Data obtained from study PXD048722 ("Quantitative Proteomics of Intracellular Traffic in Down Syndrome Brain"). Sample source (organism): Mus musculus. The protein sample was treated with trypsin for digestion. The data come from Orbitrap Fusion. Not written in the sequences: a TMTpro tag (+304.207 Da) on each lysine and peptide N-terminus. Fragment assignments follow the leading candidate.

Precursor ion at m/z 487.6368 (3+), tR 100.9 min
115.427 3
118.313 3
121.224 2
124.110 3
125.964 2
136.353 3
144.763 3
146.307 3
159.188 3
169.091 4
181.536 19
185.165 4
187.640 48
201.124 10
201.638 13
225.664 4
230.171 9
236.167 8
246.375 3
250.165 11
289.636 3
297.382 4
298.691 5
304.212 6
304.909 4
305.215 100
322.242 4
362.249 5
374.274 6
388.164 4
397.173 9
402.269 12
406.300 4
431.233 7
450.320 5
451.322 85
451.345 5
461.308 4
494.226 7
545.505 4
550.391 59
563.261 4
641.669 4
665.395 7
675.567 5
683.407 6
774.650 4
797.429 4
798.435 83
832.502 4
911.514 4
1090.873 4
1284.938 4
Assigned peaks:
| m/z | ion |
|---|---|
| 451.322 | y1 |
| 550.391 | y2 |
| 402.269 | b1 |
| 683.407 | b4 |
| 798.435 | b5 |
| 911.514 | b6 |
| 665.395 | b4-H2O |
| 374.274 | a1 |
| 397.173 | int PPSD |
| 305.215 | tag ion |
Match: PPPSDIVK, probability 99%
Elemental formula: C55[13C]14H115N11[15N]4O18; Calculated monoisotopic mass: 1459.8896 Da; Bonds covered: 5 of 7; Neutral mass: 1459.889 Da; Residues whose order the peaks leave open: P2-S4